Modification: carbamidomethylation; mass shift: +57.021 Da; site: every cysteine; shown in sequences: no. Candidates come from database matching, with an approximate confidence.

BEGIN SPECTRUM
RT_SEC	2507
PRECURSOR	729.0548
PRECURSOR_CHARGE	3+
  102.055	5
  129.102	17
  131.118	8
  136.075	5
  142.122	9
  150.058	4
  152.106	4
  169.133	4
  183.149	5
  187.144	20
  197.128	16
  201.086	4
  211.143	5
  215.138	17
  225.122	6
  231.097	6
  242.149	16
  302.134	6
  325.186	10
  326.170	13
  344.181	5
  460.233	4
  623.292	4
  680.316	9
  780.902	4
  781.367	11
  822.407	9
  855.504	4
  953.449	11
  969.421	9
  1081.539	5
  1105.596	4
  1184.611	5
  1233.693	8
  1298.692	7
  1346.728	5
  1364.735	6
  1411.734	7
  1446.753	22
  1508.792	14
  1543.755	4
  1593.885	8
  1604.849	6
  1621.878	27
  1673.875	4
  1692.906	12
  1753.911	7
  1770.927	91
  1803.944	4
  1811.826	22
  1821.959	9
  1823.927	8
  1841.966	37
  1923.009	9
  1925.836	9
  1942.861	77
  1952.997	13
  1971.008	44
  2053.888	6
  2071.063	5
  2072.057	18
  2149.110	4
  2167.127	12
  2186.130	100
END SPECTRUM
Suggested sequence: LTEAPLNPKANREKMTQIM (0.99)
Molecular formula: C93H161N27O29S2; Calculated monoisotopic mass: 2184.1395 Da; Mass error: +1.4 ppm; Share of listed intensity explained: 41%; Cleavages seen: 10 of 18; Observed mass: 2184.143 Da
Explained peaks: immonium E 102.055; y1 150.058; a2 187.144; b2-H2O 197.128; b2 215.138; internal TEA 302.134; internal PLN 325.186; b3-H2O 326.170; b3 344.181; y5 623.292; y13++ 780.902; y12 1446.753; y13-NH3 1543.755; y14 1673.875; y15-NH3 1753.911; y15 1770.927; y16 1841.966; b17 1923.009; y17-H2O 1952.997; y17 1971.008; y18 2072.057

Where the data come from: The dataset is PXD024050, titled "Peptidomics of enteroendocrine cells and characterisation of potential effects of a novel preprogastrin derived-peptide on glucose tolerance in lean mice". The analysed material came from Mus musculus. The peptides were measured without protease digestion. The mass spectrometer was Q Exactive.